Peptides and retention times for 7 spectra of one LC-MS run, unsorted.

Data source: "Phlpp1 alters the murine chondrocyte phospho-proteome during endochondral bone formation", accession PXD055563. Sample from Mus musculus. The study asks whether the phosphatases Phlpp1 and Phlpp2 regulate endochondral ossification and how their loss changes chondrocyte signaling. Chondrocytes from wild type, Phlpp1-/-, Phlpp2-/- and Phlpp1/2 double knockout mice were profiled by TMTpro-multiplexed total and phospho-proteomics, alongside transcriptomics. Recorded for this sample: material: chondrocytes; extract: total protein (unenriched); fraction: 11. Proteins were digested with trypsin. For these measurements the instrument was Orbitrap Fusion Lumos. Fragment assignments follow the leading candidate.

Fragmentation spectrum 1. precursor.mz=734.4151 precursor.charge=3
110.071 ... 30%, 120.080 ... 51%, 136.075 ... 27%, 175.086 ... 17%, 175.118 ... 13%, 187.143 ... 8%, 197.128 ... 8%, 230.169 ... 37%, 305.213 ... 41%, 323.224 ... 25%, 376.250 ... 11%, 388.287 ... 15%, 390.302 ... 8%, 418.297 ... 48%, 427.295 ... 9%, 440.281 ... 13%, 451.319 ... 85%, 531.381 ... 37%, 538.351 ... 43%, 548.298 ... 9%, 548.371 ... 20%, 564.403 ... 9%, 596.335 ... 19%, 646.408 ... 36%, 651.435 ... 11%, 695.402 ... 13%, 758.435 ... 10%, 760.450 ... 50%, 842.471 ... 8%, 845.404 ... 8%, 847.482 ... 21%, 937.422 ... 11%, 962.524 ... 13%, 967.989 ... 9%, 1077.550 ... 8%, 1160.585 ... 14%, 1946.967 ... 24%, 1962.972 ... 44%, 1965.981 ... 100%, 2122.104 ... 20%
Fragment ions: 305.213 is cleaved tag; 390.302 is a1+; 418.297 is b1+; 451.319 is y1+; 531.381 is b2+; 538.351 is y2+; 646.408 is b3+; 651.435 is y3+; 760.450 is b4+; 962.524 is b5+; 1077.550 is b6+; 1160.585 is b7-H2O+
Hits: {"[+304.2071]-LLDNW[+15.9949]DTLASTLSK[+304.2071]": "90%"}
Recorded at 107.8 min

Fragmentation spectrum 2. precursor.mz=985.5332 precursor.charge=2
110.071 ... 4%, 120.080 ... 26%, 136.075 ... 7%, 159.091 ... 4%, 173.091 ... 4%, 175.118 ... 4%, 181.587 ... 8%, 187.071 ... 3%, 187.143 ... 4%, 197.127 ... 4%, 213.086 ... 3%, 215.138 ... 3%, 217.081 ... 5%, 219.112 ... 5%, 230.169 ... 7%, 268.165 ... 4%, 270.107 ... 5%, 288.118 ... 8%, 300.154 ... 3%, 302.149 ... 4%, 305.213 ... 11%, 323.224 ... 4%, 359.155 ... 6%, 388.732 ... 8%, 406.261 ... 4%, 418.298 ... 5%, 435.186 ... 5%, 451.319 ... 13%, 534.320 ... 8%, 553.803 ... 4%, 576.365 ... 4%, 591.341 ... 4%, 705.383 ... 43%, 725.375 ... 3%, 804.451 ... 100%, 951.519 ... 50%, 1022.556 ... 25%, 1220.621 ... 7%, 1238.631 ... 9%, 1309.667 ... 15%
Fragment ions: 120.080 is F immonium; 173.091 is internal AT; 187.071 is internal DA; 187.143 is internal TL-CO; 197.127 is internal TL-H2O; 215.138 is internal TL; 217.081 is internal TD; 219.112 is internal FA; 270.107 is internal ATD-H2O; 288.118 is internal ATD; 300.154 is internal DAI; 305.213 is cleaved tag; 359.155 is internal ATDA; 406.261 is b1+; 435.186 is internal FATD; 534.320 is b2+; 591.341 is b3+; 705.383 is b4+; 804.451 is b5+; 951.519 is b6+; 1022.556 is b7+; 1220.621 is b9-H2O+; 1238.631 is b9+; 1309.667 is b10+
Hits: {"[+304.2071]-TQGNVFATDAILATLM": "99%"}
Recorded at 132.1 min

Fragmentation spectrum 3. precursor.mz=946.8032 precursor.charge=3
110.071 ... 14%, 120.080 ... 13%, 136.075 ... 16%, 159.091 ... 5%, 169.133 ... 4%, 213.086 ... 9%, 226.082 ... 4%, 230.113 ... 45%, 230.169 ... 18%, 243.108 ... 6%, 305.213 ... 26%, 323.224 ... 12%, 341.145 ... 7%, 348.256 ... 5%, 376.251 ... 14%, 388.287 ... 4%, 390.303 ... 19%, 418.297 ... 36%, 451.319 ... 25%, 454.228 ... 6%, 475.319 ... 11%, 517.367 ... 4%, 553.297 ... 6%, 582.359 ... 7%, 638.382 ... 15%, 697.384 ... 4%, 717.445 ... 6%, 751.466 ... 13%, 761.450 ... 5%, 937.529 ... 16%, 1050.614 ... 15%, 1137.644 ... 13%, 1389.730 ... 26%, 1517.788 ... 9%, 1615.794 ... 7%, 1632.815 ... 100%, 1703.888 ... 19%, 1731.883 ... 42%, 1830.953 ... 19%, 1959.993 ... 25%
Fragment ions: 110.071 is H immonium; 136.075 is Y immonium; 213.086 is y2-NH3+; 230.113 is y2+; 243.108 is internal NQ; 305.213 is cleaved tag; 341.145 is y3-NH3+; 348.256 is a1+; 376.251 is b1+; 475.319 is b2+; 638.382 is b3+; 751.466 is b4+; 937.529 is b6+; 1050.614 is b7+; 1137.644 is b8+; 1389.730 is b10+; 1517.788 is b11+; 1615.794 is b12-NH3+; 1632.815 is b12+; 1703.888 is a13+; 1731.883 is b13+; 1830.953 is b14+; 1959.993 is b15+
Hits: {"[+304.2071]-AVYLGELSHDQDVVEYIMNQPN": "99%"}
Recorded at 116.2 min

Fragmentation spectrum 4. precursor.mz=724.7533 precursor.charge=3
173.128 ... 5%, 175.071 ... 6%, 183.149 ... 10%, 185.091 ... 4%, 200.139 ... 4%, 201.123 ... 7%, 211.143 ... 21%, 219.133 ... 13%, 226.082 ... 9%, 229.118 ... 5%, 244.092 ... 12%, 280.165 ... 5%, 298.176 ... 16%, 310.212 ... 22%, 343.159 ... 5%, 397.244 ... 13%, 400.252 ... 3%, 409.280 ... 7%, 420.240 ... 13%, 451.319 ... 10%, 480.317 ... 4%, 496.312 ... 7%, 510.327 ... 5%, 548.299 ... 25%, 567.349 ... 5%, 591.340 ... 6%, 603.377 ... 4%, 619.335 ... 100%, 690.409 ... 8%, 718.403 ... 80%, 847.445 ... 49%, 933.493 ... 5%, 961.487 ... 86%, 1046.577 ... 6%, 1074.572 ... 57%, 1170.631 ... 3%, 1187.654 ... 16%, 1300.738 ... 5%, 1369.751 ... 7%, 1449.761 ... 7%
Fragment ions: 175.071 is internal SS; 183.149 is internal PL-CO; 185.091 is internal SP; 201.123 is y2-H2O+; 211.143 is internal PL; 219.133 is y2+; 226.082 is internal EN-H2O; 229.118 is internal VE; 244.092 is internal EN; 280.165 is internal LSP-H2O; 298.176 is internal LSP; 310.212 is internal PLV; 343.159 is internal VEN; 397.244 is internal SPLV; 409.280 is internal PLVV; 420.240 is b1+; 480.317 is internal PLVVA; 548.299 is b2+; 567.349 is internal PLVVAS; 591.340 is a3+; 619.335 is b3+; 690.409 is a4+; 718.403 is b4+; 847.445 is b5+; 933.493 is a6+; 961.487 is b6+; 1046.577 is a7+; 1074.572 is b7+; 1170.631 is b8-NH3+; 1187.654 is b8+; 1300.738 is b9+; 1369.751 is b10-H2O+
Hits: {"[+304.2071]-DQAVENILLSPLVVASSL": "99%"}
Recorded at 134.2 min

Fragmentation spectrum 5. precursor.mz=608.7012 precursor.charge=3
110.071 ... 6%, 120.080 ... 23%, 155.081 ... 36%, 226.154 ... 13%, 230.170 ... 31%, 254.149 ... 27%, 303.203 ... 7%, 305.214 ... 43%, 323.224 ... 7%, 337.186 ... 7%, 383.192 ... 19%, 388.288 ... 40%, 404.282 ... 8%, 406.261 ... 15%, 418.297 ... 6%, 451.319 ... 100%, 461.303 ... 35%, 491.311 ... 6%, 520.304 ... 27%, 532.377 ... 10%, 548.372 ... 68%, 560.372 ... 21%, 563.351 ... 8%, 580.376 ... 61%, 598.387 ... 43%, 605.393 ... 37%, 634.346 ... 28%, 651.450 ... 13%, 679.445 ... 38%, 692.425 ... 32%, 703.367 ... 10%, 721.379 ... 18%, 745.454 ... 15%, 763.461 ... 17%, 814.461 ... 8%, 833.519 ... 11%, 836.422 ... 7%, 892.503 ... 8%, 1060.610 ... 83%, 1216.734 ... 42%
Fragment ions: 120.080 is F immonium; 155.081 is internal PG; 254.149 is internal VPG; 303.203 is y3++; 305.214 is cleaved tag; 383.192 is internal PGVE; 451.319 is y1+; 532.377 is internal K[+304.2071]V; 548.372 is y2+; 563.351 is b2-NH3+; 580.376 is b2+; 605.393 is y3+; 651.450 is a3+; 679.445 is b3+; 692.425 is y4+; 745.454 is y5-H2O+; 763.461 is y5+; 833.519 is b5+; 892.503 is y6+
Hits: {"FK[+304.2071]VPGVEASGPK[+304.2071]": "99%"}
Recorded at 67.8 min

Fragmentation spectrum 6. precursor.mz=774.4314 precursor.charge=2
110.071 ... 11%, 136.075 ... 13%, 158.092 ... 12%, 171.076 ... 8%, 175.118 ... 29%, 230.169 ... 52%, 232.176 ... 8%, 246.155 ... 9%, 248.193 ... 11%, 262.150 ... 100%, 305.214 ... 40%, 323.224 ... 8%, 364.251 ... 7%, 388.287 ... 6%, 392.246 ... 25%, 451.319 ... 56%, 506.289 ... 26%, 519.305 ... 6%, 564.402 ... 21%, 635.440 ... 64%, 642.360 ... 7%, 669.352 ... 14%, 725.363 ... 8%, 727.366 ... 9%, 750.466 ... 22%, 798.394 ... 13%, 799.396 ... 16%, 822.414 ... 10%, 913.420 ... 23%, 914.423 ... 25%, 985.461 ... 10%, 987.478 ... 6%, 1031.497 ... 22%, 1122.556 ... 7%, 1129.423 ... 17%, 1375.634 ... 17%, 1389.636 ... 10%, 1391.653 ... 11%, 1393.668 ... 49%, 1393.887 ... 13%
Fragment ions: 136.075 is Y immonium; 305.214 is cleaved tag; 364.251 is a1+; 392.246 is b1+; 451.319 is y1+; 506.289 is b2+; 564.402 is y2+; 635.440 is y3+; 669.352 is b3+; 750.466 is y4+; 798.394 is b4+; 913.420 is b5+; 914.423 is b5+ 13C
Hits: {"[+304.2071]-SNYEN[+0.9840]ALK[+304.2071]": "99%"}
Recorded at 57.6 min

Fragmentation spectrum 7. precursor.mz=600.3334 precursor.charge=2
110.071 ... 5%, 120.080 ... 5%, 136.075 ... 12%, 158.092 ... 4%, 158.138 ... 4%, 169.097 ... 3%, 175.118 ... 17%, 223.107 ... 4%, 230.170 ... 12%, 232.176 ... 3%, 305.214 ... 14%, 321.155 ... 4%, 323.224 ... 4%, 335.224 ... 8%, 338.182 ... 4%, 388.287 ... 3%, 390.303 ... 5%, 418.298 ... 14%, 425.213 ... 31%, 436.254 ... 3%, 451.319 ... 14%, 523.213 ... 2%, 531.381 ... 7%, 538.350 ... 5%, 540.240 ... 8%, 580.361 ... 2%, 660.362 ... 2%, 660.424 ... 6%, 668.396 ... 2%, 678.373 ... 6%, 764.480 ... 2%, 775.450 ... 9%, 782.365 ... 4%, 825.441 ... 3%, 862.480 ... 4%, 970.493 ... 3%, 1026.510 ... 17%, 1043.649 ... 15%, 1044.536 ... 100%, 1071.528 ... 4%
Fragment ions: 136.075 is Y immonium; 158.092 is y1-NH3+; 175.118 is y1+; 305.214 is cleaved tag; 321.155 is y2-NH3+; 338.182 is y2+; 390.303 is a1+; 418.298 is b1+; 425.213 is y3+; 523.213 is y4-NH3+; 531.381 is b2+; 540.240 is y4+; 660.424 is b3+; 775.450 is b4+; 782.365 is y6+; 862.480 is b5+
Hits: {"[+304.2071]-ILEDSYR": "99%"}
Recorded at 65.8 min